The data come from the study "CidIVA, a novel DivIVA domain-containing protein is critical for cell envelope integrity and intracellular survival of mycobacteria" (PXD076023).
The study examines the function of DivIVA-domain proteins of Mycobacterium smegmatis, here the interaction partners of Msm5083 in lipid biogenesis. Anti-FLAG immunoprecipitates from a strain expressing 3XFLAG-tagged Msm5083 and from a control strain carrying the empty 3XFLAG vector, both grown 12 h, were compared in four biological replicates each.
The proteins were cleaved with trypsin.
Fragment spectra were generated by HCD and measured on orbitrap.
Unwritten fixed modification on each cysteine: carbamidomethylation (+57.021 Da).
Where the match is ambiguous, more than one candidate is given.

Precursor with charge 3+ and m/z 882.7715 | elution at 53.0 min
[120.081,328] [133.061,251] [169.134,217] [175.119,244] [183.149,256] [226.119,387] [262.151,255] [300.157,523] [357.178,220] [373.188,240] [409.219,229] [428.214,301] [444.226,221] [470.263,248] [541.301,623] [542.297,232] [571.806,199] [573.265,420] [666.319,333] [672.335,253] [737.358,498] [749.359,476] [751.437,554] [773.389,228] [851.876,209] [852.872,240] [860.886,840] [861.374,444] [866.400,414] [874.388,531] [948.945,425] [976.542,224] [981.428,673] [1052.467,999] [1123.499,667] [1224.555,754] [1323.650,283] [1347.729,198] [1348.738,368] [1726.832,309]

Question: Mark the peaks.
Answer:
y1 +R: 175.119
y2 +S: 262.151
y3 +F: 409.219
y5 +QE: 666.319
y6 +A: 737.358
y7 +E: 866.400
y8 +D: 981.428
y9 +A: 1052.467
y10 +A: 1123.499
y11 +T: 1224.555
b3 +LAD: 300.157
b5 +LG: 470.263
b6 +A: 541.301
b8 +PI: 751.437
b10 +PQ: 976.542
precursor(2+): 1323.650
int. PQ: 226.119
int. ADLG: 357.178
int. PQF: 373.188
int. PQFA: 444.226
int. PQFAE: 573.265
int. PQFAEV: 672.335
imm(F): 120.081

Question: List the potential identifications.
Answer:
1) LADLGAPIPQFAEVTAADEAQEFSR - 99%

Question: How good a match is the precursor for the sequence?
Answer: Calc. m/z 882.7730, error -1.8 ppm.